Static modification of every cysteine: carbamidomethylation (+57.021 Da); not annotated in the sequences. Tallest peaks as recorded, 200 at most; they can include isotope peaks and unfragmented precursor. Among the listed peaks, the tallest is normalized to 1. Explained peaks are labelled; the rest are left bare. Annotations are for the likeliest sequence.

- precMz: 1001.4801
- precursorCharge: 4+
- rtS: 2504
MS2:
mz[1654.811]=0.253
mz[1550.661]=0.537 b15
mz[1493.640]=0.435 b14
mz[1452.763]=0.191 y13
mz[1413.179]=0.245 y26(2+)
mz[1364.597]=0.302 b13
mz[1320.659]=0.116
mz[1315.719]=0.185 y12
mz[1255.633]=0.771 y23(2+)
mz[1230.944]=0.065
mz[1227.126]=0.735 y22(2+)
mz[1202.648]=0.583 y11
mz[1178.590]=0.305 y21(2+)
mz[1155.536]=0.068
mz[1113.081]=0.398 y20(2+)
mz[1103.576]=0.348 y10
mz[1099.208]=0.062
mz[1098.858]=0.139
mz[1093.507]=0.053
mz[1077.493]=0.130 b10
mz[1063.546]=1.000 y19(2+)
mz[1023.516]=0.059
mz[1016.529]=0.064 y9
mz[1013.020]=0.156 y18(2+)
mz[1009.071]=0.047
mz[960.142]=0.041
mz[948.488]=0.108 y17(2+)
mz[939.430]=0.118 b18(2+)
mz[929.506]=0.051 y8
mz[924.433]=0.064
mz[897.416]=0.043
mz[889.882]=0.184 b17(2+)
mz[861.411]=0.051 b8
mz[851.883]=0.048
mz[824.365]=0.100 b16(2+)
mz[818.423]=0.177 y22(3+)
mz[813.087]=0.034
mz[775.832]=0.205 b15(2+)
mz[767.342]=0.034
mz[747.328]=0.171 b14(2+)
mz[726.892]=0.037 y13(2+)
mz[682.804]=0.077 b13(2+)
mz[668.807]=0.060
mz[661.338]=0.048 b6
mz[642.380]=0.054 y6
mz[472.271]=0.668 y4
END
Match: GKEMSKAESETGEEGPMVTESDIQHIVSSWTGIPVEK
Conf.: firm, 99%
Molecular formula: C170H272N44O63S2 | Calculated mass: 4001.8874 Da | Error: +1.0 ppm | Bonds covered: 20 of 36 | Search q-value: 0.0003 | From protein: Chaperone protein ClpC1, chloroplastic (CLPC1, Q9FI56) | Residues: 554-590 | Order not fixed by the main ion series: G1-K6, A7-E8, S9-E10, G12-E13, S21-Q24, W30-T31, G32-I33, P34-K37

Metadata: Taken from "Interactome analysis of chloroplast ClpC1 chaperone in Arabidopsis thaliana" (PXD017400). The sample material stems from Arabidopsis thaliana. Conditions of this sample: material: rosette leaf, StrepTactin affinity eluate. The protein sample was treated with trypsin for digestion. The measurements were made on Q Exactive.